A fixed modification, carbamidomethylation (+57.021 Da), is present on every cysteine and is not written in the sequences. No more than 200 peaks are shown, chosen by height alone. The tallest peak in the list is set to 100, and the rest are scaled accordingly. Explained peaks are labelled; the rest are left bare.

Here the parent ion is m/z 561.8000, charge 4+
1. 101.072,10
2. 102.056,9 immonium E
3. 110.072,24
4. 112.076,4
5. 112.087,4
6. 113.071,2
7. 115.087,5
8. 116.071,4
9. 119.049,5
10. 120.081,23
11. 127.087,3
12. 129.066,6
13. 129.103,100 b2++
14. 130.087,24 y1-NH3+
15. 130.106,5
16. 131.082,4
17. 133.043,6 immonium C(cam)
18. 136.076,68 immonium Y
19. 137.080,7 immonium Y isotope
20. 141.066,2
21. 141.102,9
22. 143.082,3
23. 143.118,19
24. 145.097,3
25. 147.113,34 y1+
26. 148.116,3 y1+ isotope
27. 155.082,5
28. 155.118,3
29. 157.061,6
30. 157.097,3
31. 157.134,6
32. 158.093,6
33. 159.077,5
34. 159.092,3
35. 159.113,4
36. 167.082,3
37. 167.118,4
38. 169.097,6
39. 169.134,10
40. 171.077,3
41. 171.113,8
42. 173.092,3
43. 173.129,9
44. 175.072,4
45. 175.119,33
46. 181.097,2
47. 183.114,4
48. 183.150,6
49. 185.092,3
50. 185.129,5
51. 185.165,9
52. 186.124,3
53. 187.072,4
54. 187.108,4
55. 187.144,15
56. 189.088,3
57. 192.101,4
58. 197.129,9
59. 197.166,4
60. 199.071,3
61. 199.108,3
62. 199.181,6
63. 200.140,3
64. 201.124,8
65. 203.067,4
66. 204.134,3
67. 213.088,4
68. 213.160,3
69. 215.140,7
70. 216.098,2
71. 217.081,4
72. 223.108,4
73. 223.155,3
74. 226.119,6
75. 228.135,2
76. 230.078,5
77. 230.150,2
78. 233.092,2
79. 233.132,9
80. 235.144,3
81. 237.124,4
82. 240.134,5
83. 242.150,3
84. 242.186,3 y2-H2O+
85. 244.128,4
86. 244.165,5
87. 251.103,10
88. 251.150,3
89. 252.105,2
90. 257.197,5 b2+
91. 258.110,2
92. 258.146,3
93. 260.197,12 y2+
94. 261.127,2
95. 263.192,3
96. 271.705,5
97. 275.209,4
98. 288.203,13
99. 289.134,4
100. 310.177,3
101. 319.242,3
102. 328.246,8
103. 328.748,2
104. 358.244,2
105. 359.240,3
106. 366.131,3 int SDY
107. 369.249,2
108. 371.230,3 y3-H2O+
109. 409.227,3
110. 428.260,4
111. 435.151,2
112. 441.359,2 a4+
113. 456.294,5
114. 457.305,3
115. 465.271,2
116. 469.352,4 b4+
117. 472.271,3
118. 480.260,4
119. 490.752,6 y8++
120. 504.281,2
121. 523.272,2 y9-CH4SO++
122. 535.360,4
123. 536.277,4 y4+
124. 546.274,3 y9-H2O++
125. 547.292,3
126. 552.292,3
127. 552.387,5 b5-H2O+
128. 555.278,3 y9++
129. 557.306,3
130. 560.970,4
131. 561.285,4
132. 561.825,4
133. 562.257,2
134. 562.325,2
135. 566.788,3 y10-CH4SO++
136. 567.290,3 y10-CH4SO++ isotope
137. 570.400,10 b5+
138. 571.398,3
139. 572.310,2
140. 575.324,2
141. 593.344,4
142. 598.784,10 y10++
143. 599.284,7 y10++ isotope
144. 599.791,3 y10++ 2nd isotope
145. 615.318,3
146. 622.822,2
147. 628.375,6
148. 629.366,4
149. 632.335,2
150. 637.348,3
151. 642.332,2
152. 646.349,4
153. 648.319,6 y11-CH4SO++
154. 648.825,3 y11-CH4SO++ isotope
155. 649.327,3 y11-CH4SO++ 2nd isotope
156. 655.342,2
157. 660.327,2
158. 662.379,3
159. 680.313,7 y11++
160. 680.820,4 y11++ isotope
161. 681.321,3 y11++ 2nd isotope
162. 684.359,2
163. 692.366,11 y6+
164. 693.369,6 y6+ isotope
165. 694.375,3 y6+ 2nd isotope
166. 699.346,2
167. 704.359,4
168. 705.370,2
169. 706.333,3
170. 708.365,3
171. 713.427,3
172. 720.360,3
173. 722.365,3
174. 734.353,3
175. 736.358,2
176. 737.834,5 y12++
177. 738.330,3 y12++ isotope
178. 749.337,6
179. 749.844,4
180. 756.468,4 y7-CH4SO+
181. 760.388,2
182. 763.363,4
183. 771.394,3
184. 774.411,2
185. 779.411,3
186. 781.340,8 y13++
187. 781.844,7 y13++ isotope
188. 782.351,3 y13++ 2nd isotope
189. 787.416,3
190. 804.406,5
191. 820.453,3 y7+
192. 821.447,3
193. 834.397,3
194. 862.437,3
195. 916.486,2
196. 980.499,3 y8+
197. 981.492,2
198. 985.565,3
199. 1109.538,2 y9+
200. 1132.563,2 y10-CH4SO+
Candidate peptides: {"KKVITISDYSECKGVM(ox)EIK": "90%"}
PTMs: oxidation on M16
Formula: C97H166N24O32S2
Error: +7.5 ppm
Protein match: Myeloid cell nuclear differentiation antigen (MNDA, P41218)
Precursor neutral mass: 2243.171 Da
Residues whose order the peaks leave open: V3-I4, G14-V15, M16-E17

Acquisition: Origin (species): Homo sapiens. Experimental condition: material: peripheral blood mononuclear cells; treatment: inflammatory stimulation plus dexamethasone; extract: nuclear proteins; method: Q Exactive LC-MS/MS. enzyme=trypsin. The technique used to fragment the peptides was HCD.